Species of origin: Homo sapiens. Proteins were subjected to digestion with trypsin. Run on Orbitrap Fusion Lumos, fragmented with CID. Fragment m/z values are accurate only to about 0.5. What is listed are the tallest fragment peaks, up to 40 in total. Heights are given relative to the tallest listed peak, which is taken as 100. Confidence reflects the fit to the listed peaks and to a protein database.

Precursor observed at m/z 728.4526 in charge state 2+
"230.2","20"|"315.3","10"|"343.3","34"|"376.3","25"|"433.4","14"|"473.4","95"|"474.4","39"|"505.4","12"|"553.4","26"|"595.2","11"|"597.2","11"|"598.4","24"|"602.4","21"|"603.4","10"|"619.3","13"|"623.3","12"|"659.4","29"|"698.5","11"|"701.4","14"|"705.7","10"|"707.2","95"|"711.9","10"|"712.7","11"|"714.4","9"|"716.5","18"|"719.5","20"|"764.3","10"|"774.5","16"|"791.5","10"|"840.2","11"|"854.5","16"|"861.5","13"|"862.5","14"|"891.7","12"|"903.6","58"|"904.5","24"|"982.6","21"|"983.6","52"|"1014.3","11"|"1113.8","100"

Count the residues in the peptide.
9 residues long.

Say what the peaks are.
1113.8 [y8], 903.6 [y6], 343.3 [b1], 659.4 [y4], 553.4 [b3], 376.3 [y1], 904.5 [y6 iso1], 719.5 [p-H2O++], 433.4 [y2], 315.3 [a1]

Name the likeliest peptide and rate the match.
- [+229.1629]-LPIPFPEGK[+229.1629], probability 95%

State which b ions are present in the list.
b1 and b3.